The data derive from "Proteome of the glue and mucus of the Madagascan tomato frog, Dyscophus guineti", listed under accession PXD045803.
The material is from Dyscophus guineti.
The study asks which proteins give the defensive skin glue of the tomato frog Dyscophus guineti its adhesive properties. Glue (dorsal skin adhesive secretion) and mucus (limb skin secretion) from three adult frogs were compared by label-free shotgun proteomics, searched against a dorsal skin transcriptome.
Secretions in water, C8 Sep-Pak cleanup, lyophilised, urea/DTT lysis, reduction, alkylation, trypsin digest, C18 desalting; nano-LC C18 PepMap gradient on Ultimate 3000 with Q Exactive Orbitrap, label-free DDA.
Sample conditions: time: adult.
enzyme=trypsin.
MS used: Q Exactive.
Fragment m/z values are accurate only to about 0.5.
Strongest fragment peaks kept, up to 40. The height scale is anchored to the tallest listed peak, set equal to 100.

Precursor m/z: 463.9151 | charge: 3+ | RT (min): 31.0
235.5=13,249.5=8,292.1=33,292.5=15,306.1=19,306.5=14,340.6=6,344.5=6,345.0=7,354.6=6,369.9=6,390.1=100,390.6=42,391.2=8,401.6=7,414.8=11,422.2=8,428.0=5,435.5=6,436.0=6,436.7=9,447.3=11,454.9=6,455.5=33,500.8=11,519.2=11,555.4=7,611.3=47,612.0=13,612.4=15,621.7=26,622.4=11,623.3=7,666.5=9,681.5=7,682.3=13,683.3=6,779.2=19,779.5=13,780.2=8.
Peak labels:
m/z 611.3: b5+
m/z 390.6: y6++
m/z 621.7: y10++
m/z 779.2: y6+
m/z 306.1: b5++
m/z 682.3: y5+
m/z 500.8: b8++
m/z 519.2: y4+
m/z 436.7: b7++
m/z 683.3: y5+ iso1
Putative peptide: FPRPIPYEGWK (confidence 99%)
Molecular formula: C69H96N16O15
Monoisotopic mass: 1388.7241 Da
Mass error: -0.5 ppm
Share of listed intensity explained: 34%
Backbone bonds with an ion: 5 of 10
Order taken from the database: P2-I5, G9-K11